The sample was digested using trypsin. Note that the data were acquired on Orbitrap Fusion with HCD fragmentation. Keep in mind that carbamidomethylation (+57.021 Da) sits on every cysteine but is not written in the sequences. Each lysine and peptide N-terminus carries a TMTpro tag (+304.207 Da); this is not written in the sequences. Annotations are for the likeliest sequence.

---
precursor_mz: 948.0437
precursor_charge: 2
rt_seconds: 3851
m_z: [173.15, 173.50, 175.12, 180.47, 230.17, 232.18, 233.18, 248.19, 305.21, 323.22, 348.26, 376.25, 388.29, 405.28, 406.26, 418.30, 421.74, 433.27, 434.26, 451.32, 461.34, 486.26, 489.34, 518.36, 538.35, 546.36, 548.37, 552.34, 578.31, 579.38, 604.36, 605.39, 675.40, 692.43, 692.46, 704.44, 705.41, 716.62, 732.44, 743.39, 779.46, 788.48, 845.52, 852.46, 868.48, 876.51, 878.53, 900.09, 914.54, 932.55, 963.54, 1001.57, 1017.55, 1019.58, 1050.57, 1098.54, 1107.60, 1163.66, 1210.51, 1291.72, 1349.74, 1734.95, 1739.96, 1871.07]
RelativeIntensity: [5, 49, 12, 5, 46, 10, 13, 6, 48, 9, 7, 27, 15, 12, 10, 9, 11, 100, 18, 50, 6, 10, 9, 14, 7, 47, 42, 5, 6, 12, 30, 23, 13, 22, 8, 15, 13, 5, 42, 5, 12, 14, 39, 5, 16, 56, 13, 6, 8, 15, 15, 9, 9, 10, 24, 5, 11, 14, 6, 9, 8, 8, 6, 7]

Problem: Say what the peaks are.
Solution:
* 451.32 = y1
* 548.37 = y2
* 605.39 = y3
* 692.43 = y4
* 779.46 = y5
* 876.51 = y6
* 963.54 = y7
* 1050.57 = y8
* 1163.66 = y9
* 1349.74 = y10
* 433.27 = b1
* 546.36 = b2
* 732.44 = b3
* 845.52 = b4
* 932.55 = b5
* 1019.58 = b6
* 675.40 = y4-NH3
* 914.54 = b5-H2O
* 1001.57 = b6-H2O
* 405.28 = a1
* 518.36 = a2
* 704.44 = a3
* 305.21 = cleaved tag

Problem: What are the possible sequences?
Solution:
* QIWLSSPSSGPK (99%)